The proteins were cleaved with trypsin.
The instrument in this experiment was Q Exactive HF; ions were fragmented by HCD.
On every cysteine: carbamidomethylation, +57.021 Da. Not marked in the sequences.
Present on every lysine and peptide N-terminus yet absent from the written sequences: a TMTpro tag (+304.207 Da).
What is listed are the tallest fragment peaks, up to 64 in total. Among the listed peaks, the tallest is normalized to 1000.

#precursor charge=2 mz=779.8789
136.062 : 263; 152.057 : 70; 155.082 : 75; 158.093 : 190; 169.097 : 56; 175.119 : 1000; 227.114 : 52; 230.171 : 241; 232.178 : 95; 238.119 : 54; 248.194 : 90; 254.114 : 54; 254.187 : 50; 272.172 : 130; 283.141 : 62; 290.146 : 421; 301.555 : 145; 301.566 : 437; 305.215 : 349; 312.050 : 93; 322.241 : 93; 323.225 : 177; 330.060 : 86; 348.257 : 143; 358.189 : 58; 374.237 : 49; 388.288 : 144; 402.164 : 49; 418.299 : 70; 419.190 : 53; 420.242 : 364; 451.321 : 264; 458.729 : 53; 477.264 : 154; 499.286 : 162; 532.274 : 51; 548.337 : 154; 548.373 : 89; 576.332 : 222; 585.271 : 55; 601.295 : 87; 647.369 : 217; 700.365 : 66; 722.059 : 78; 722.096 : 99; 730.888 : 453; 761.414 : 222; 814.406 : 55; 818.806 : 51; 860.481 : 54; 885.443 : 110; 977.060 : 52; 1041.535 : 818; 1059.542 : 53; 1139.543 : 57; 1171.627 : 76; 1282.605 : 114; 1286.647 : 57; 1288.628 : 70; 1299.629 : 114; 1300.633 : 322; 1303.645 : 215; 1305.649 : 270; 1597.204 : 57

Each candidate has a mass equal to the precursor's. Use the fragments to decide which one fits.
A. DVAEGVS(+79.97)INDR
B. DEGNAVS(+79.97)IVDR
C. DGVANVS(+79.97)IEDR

Option C.

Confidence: secure
Peak assignments: y1-NH3 158.093 | y1 175.119 | y2 290.146 | whole tag 305.215 | y3-NH3 402.164 | y3 419.190 | b1 420.242 | b2 477.264 | y4 532.274 | a3 548.337 | b3 576.332 | y5-H3PO4 601.295 | b4 647.369 | y6-H3PO4 700.365 | parent-H3PO4 2+ 730.888 | b5 761.414 | y7-H3PO4 814.406 | b6 860.481 | y8-H3PO4 885.443 | y10-H3PO4 1041.535 | b9-H3PO4 1171.627 | b10-H3PO4 1286.647